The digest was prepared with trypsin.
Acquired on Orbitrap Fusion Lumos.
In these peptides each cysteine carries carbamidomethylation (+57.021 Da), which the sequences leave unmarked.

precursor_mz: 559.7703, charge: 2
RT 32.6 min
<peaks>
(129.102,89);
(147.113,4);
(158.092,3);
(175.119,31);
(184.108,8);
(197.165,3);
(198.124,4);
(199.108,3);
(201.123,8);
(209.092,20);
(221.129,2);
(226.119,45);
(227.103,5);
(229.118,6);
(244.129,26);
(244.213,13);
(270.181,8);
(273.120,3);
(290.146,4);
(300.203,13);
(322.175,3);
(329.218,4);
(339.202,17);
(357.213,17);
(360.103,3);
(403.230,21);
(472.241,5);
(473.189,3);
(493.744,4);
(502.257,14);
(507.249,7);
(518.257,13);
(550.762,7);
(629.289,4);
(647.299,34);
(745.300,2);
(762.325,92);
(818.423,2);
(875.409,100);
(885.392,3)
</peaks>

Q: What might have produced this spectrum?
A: DKLDEDIDR
Confidence in the match: 99%

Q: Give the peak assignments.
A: y1-NH3 158.092; y1 175.119; int LD-CO 201.123; b2-H2O 226.119; b2-NH3 227.103; int LD 229.118; b2 244.129; y2-NH3 273.120; y2 290.146; a3 329.218; b3-H2O 339.202; b3 357.213; int DED 360.103; y3 403.230; b4 472.241; int LDED 473.189; y8-NH3 2+ 493.744; y8 2+ 502.257; y4 518.257; precursor-H2O 2+ 550.762; y5-H2O 629.289; y5 647.299; y6-NH3 745.300; y6 762.325; y7 875.409

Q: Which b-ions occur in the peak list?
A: b2, b3 and b4.

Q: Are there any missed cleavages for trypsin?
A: Number missed: 1, directly after K2.